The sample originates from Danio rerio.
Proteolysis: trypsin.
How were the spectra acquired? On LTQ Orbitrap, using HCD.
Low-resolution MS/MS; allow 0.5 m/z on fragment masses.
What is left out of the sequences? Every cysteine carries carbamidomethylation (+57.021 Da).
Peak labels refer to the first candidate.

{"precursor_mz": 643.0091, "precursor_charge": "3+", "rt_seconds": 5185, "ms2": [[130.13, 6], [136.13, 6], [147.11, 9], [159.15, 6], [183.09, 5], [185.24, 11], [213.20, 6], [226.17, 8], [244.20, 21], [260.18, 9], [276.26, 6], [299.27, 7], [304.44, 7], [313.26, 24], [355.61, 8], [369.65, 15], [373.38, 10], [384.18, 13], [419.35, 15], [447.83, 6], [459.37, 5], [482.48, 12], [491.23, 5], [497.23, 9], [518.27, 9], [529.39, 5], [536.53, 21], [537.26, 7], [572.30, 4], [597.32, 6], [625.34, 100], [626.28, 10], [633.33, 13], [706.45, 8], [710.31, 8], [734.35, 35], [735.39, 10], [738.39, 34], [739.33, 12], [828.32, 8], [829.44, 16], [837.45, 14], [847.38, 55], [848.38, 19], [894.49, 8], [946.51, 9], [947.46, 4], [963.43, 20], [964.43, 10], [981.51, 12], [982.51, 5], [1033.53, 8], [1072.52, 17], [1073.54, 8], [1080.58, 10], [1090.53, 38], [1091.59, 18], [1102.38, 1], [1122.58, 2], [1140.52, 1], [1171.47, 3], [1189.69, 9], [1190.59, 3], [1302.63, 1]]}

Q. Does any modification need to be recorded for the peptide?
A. Negative.

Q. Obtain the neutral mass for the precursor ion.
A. Subtract 1.00728 from the m/z and multiply the result by 3: 1926.005 Da.

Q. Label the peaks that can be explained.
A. [(147.11, "y1"), (276.26, "y2"), (518.27, "y4"), (633.33, "y5"), (734.35, "y6"), (847.38, "y7"), (946.51, "y8"), (1033.53, "y9"), (1090.53, "y10"), (1189.69, "y11"), (1302.63, "y12"), (497.23, "b4"), (625.34, "b5"), (313.26, "b5 2+"), (738.39, "b6"), (369.65, "b6 2+"), (837.45, "b7"), (419.35, "b7 2+"), (894.49, "b8"), (447.83, "b8 2+"), (981.51, "b9"), (491.23, "b9 2+"), (1080.58, "b10"), (130.13, "y1-NH3"), (829.44, "y7-H2O"), (1072.52, "y10-H2O"), (482.48, "b9-H2O 2+"), (710.31, "a6"), (626.28, "b5 iso1"), (735.39, "y6 iso1"), (739.33, "b6 iso1"), (848.38, "y7 iso1"), (947.46, "y8 iso1"), (982.51, "b9 iso1"), (1091.59, "y10 iso1"), (1190.59, "y11 iso1")]

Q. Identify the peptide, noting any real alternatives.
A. ERPNQLVGSVLTDELEK - 0.98

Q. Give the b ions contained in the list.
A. b4, b5, b6, b7, b8, b9 and b10.